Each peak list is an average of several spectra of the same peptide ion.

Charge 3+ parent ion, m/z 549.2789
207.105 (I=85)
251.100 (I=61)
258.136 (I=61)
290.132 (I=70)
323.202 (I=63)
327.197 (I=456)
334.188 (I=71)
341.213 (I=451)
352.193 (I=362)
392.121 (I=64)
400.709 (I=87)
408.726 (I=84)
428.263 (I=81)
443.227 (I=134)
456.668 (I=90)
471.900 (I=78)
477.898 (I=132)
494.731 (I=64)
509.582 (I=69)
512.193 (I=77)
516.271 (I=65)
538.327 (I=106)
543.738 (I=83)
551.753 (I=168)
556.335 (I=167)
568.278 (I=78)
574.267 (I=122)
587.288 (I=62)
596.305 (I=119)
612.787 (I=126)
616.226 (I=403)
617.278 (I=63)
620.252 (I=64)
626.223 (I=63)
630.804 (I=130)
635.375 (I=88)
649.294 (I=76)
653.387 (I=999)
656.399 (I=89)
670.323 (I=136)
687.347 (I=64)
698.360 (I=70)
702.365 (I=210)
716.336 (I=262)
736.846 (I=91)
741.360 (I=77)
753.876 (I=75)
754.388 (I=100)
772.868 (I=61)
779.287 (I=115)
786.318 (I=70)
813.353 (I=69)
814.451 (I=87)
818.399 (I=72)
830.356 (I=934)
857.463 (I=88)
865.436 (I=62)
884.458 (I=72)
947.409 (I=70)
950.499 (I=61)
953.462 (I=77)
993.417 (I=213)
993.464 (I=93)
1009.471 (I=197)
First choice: TLHFSEDYPSKPPK (99%)
Formula: C76H112N18O23
Fragment assignments:
| m/z | ion |
|---|---|
| 323.20 | y3-H2O |
| 327.20 | y6²⁺ |
| 334.19 | b3-H2O |
| 341.21 | y3 |
| 352.19 | b3 |
| 408.73 | y7²⁺ |
| 477.90 | y12³⁺ |
| 538.33 | y5-H2O |
| 556.34 | y5 |
| 568.28 | b5-H2O |
| 574.27 | y10²⁺ |
| 635.38 | y6-H2O |
| 653.39 | y6 |
| 716.34 | y12²⁺ |
| 772.87 | y13²⁺ |
| 830.36 | b7 |
| 993.42 | b8 |

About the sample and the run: The specimen is from Zea mays. The experiment used CID for fragmentation.